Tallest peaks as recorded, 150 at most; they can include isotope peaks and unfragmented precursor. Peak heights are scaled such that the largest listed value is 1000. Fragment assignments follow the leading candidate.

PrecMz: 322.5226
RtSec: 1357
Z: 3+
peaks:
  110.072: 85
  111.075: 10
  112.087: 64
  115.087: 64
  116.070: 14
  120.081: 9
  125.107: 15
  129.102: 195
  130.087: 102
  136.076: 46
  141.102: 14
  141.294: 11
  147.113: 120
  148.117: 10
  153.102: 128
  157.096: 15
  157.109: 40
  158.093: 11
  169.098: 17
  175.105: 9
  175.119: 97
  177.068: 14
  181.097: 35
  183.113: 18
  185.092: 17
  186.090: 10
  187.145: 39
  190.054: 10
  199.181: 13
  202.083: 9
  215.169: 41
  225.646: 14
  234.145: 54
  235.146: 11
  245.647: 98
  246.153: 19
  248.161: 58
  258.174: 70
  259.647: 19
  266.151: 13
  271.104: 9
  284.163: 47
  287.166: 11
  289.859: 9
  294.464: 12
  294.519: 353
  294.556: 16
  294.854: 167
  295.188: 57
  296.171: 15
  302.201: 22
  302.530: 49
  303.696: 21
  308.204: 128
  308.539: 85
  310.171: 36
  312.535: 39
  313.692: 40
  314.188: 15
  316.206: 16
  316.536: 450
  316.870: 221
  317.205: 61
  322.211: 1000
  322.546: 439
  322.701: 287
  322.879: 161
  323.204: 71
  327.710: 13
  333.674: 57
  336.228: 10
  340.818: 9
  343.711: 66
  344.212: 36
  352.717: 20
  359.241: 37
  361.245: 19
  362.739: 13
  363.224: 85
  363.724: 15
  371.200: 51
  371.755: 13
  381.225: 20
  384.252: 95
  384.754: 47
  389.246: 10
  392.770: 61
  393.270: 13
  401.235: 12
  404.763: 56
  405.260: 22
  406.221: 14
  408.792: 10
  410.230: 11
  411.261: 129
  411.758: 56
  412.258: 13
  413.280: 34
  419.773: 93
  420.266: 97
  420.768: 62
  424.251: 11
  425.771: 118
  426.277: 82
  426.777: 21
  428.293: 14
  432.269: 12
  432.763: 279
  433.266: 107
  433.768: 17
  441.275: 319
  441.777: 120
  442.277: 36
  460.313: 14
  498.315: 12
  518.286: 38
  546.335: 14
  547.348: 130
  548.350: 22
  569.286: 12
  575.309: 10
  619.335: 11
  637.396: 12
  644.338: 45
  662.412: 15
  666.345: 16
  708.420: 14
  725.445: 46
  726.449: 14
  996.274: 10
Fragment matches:
imm(H): 110.07
imm(H) isotope: 111.08
imm(R-NH3): 112.09
y1-H2O: 129.10
y1-NH3: 130.09
y1: 147.11
y1 isotope: 148.12
y2: 234.15
y2 isotope: 235.15
b4^2+: 259.65
b5^2+: 310.17
b3: 381.23
b7^2+: 410.23
b4: 518.29
b5: 619.34
Matches:
1. (pyro)-QLRHTISK (prob. 90%)
Monoisotopic mass: 964.5454 Da
Cleavages seen: 5 of 7
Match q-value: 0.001
Source protein: Isovaleryl-CoA dehydrogenase, mitochondrial (Ivd, Q9JHI5)
Position in protein: 49-56
Taxon: Mus musculus
Observed mass: 964.546 Da

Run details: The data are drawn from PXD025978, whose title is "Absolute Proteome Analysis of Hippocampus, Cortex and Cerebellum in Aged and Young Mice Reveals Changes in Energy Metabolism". Sample organism: Mus musculus. The sample: strain: C57BL/10J; extract: SDS lysate, MED FASP LysC and trypsin digest. Protease: trypsin. Fragmentation by HCD; spectra measured on Q Exactive HF.